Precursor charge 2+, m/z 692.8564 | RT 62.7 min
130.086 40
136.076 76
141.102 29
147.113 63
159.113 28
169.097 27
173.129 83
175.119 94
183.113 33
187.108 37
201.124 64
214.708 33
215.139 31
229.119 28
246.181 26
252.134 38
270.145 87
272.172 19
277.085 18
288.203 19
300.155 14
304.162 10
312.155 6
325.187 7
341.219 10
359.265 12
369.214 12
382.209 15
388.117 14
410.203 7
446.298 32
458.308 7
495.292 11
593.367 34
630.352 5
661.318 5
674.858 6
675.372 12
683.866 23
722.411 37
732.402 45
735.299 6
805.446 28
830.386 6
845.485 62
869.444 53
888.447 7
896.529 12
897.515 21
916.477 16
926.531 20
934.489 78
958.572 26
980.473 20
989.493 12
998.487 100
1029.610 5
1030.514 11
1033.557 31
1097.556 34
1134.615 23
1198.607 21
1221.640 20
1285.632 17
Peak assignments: y1-NH3 (130.09) | y1 (147.11) | a2 (159.11) | b2-H2O (169.10) | b2 (187.11) | y2 (246.18) | b3-H2O (270.15) | y3 (359.27) | b4-H2O (369.21) | y4 (446.30) | y5 (593.37) | y6 (722.41) | y7-CH4SO (805.45) | y7 (869.44) | y8-CH4SO (934.49) | y8-H2O (980.47) | y8 (998.49) | y9-CH4SO (1033.56) | y9 (1097.56) | y10 (1198.61) | y11-CH4SO (1221.64) | y11 (1285.63)
Proposed sequence: VSTVEM(+15.99)EFSLVK
P(correct): 99%
Modifications: oxidation on M6 | Explained intensity: 46% | Order not shown by the fragments: none

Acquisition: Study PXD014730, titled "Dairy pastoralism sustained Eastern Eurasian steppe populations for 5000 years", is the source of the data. Sample conditions: organism: Homo sapiens (ancient); material: dental calculus; extract: demineralized, SP3 protein extraction. The proteins were cleaved with trypsin. Instrument | Q Exactive.